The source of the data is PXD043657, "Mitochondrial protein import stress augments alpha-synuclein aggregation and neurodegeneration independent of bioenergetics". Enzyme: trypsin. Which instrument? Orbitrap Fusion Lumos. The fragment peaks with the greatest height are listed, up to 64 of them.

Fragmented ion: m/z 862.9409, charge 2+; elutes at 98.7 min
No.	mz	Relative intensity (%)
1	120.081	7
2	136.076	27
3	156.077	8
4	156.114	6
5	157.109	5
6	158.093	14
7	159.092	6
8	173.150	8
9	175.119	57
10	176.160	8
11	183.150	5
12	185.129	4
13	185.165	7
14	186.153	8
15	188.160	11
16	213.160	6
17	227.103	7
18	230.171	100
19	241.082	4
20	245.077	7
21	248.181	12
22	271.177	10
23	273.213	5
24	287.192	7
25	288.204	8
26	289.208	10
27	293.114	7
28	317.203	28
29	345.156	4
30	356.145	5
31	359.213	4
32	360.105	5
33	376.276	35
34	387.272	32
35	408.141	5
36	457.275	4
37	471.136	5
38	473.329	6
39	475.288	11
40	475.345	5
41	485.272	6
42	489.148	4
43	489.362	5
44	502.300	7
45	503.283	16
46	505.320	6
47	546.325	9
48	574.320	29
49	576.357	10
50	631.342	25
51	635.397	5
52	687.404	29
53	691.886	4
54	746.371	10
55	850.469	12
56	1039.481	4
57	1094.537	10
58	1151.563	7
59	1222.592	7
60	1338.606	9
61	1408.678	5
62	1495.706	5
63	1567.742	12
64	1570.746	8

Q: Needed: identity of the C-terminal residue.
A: That is arginine (R).

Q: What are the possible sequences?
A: (+229.16)-SWALYEDEDVIR
Reliability: almost certain

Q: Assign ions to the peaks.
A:
136.076  imm(Y)
157.109  y1-H2O
158.093  y1-NH3
159.092  imm(W)
175.119  y1
185.129  internal AL
185.165  internal VI-CO
213.160  internal VI
230.171  cleaved tag
245.077  internal ED
271.177  y2-NH3
288.204  y2
289.208  a1
293.114  internal YE
317.203  b1
360.105  internal DED
387.272  y3
408.141  internal YED
475.288  a2
485.272  b2-H2O
489.148  internal EDED
502.300  y4
503.283  b2
546.325  a3
574.320  b3
631.342  y5
687.404  b4
746.371  y6
850.469  b5
1094.537  b7
1151.563  y9
1222.592  y10
1338.606  b9
1408.678  y11

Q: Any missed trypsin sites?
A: No missed cleavages.

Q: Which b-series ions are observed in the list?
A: b1, b2, b3, b4, b5, b7 and b9.

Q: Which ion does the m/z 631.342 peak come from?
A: Identity of m/z 631.342: y5 - the last 5 residues (EDVIR), charge 1+.